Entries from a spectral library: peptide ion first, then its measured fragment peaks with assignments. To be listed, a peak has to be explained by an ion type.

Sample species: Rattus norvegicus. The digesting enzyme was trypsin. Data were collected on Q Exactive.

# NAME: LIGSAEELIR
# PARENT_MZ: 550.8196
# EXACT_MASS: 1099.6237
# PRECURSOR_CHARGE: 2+
m/e | Relative | Ion
--- | --- | ---
84.045 | 9 | immonium E-H2O
86.097 | 100 | immonium L/I
102.055 | 4 | immonium E
145.061 | 1 | internal GS
159.077 | 5 | internal SA
175.119 | 10 | y1+
199.180 | 48 | a2+
227.175 | 10 | b2+
284.198 | 2 | b3+
288.203 | 2 | y2+
401.286 | 3 | y3+
530.330 | 4 | y4+
659.373 | 5 | y5+
730.410 | 6 | y6+
817.439 | 6 | y7+
856.454 | 5 | y8-H2O+
874.462 | 79 | y8+
987.542 | 6 | y9+
Match confidence: 99%

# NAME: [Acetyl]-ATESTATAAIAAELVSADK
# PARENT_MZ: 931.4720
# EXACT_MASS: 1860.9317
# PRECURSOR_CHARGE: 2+
m/e | Relative | Ion
--- | --- | ---
129.102 | 9 | y1-H2O+
130.086 | 9 | y1-NH3+
147.113 | 17 | y1+
197.092 | 33 | b2-H2O+
203.102 | 4 | internal TE-CO
213.087 | 13 | internal TE-H2O
215.103 | 27 | b2+
231.098 | 19 | internal TE
244.129 | 8 | y2-H2O+
262.140 | 15 | y2+
272.123 | 5 | internal AAE
274.102 | 11 | internal SAD
300.120 | 18 | internal TES-H2O
315.168 | 5 | y3-H2O+
318.130 | 8 | internal TES
326.134 | 79 | b3-H2O+
333.177 | 14 | y3+
344.145 | 64 | b3+
357.215 | 4 | internal TAAI
385.210 | 13 | internal IAAE
413.166 | 33 | b4-H2O+
420.209 | 77 | y4+
431.177 | 26 | b4+
514.214 | 79 | b5-H2O+
519.277 | 32 | y5+
532.224 | 10 | b5+
585.251 | 78 | b6-H2O+
603.261 | 13 | b6+
632.363 | 26 | y6+
686.298 | 42 | b7-H2O+
704.306 | 15 | b7+
757.335 | 66 | b8-H2O+
761.402 | 25 | y7+
775.349 | 7 | b8+
828.370 | 13 | b9-H2O+
832.438 | 56 | y8+
846.378 | 28 | b9+
903.476 | 79 | y9+
959.469 | 4 | b10+
1016.561 | 66 | y10+
1030.515 | 5 | b11+
1087.598 | 94 | y11+
1158.636 | 60 | y12+
1259.683 | 100 | y13+
1312.706 | 10 | y14-H2O+
1330.720 | 44 | y14+
1413.754 | 3 | y15-H2O+
1431.774 | 25 | y15+
1518.786 | 23 | y16+
Match confidence: 99%

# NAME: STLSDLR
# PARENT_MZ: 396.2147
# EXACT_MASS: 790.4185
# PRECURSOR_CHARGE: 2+
m/e | Relative | Ion
--- | --- | ---
60.045 | 14 | a1+
74.061 | 17 | immonium T
86.097 | 100 | immonium L/I
158.092 | 3 | y1-NH3+
161.092 | 28 | a2+
171.077 | 5 | b2-H2O+
173.128 | 7 | internal LS-CO
175.119 | 15 | y1+
187.144 | 15 | internal TL-CO
189.087 | 17 | b2+
197.129 | 7 | internal TL-H2O
201.124 | 3 | internal LS
215.139 | 4 | internal TL
229.117 | 2 | internal DL
271.177 | 5 | y2-NH3+
284.159 | 5 | b3-H2O+
288.203 | 69 | y2+
316.149 | 4 | internal LSD
386.204 | 2 | y3-NH3+
403.229 | 5 | y3+
490.263 | 37 | y4+
603.346 | 50 | y5+
Match confidence: 99%

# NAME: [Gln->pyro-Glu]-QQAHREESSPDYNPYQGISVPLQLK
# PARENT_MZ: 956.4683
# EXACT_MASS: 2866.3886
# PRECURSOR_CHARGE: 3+
m/e | Relative | Ion
--- | --- | ---
211.144 | 2 | internal PL
212.102 | 1 | a2+
213.087 | 7 | internal PD
233.129 | 10 | internal PY-CO
240.096 | 3 | b2+
242.148 | 1 | internal LQ
260.197 | 3 | y2+
261.123 | 8 | internal PY
292.131 | 2 | internal YQ
299.172 | 1 | internal QGI
300.121 | 1 | internal SPD
339.203 | 16 | internal PLQ
349.152 | 2 | internal YQG
370.244 | 3 | y3-H2O+
371.231 | 4 | y3-NH3+
375.167 | 2 | internal YNP
376.151 | 1 | internal PDY
388.256 | 3 | y3+
389.182 | 10 | internal PYQ
431.693 | 1 | b7++
446.205 | 3 | internal PYQG
452.289 | 6 | internal PLQL
466.206 | 2 | b8-H2O++
490.193 | 8 | internal PDYN
559.284 | 2 | internal PYQGI
598.392 | 60 | y5+
604.296 | 2 | b5+
615.761 | 2 | b11-H2O++
697.462 | 7 | y6+
784.489 | 19 | y7+
845.361 | 2 | b7-NH3+
862.374 | 8 | b7+
897.580 | 3 | y8+
931.401 | 2 | b8-H2O+
949.417 | 6 | b8+
954.596 | 31 | y9+
1008.443 | 7 | a9+
1018.439 | 13 | b9-H2O+
1036.440 | 25 | b9+
1065.631 | 5 | y10-NH3+
1082.654 | 9 | y10+
1245.710 | 7 | y11+
1248.518 | 32 | b11+
1342.763 | 19 | y12+
1383.591 | 9 | a12+
1411.582 | 23 | b12+
1497.634 | 9 | a13+
1508.615 | 4 | b13-NH3+
1525.626 | 100 | b13+
1768.725 | 5 | b15-NH3+
Match confidence: 99%

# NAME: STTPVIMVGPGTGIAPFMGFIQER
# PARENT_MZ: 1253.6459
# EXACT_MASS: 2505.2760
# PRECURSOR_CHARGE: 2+
m/e | Relative | Ion
--- | --- | ---
175.119 | 2 | y1+
197.128 | 9 | internal PV
199.108 | 1 | internal TP
272.125 | 4 | b3-H2O+
298.176 | 4 | internal TPV
310.213 | 9 | internal PVI
411.259 | 2 | internal TPVI
432.222 | 2 | y3+
441.253 | 9 | internal PVIM
486.258 | 5 | b5+
497.273 | 2 | internal PGTGIA
540.319 | 5 | internal PVIMV
692.375 | 2 | y5+
712.368 | 5 | b7-H2O+
749.391 | 4 | y6+
811.432 | 3 | b8-H2O+
1124.553 | 24 | y9+
1195.601 | 16 | y10+
1365.680 | 14 | y12+
1523.761 | 3 | y14+
1603.810 | 2 | y15-NH3+
1620.816 | 51 | y15+
1660.835 | 2 | y16-NH3+
1677.836 | 100 | y16+
1776.909 | 34 | y17+
1907.980 | 34 | y18+
Match confidence: 99%